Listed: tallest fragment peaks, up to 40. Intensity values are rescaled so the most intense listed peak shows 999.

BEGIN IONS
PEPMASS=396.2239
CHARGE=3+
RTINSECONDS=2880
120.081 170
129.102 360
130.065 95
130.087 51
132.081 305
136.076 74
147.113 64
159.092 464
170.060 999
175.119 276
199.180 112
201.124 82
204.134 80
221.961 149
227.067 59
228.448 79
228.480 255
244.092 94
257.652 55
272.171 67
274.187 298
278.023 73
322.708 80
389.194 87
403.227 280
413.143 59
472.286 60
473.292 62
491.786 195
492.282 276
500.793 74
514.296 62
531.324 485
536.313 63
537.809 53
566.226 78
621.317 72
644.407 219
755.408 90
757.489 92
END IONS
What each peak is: {"y1": 175.119, "y2": 274.187, "y3": 403.227, "y4": 531.324, "y5": 644.407, "y5++": 322.708, "y6": 757.489, "y8++": 500.793, "y4-NH3": 514.296, "y4-NH3++": 257.652, "y8-H2O++": 491.786, "y8-NH3++": 492.282, "b3-NH3": 413.143, "internal-QD": 244.092, "Imm-W": 159.092}
Call: WQDIIKEVR
Estimated probability: 99%
Modifications: none
Precursor error: -0.6 ppm
Explained intensity: 45%
Backbone bonds with an ion: 7 of 8
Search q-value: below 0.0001
Protein match: Serine/threonine-protein kinase TAO2 (TAOK2, Q9UL54)
Protein's organism: Homo sapiens
Observed mass: 1185.650 Da
Order taken from the database: Q2-D3

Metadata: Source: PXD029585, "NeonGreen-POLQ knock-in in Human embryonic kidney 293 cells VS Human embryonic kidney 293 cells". The sample comes from Homo sapiens. The protease here was trypsin. Recorded with HCD fragmentation (instrument: Orbitrap Exploris 480).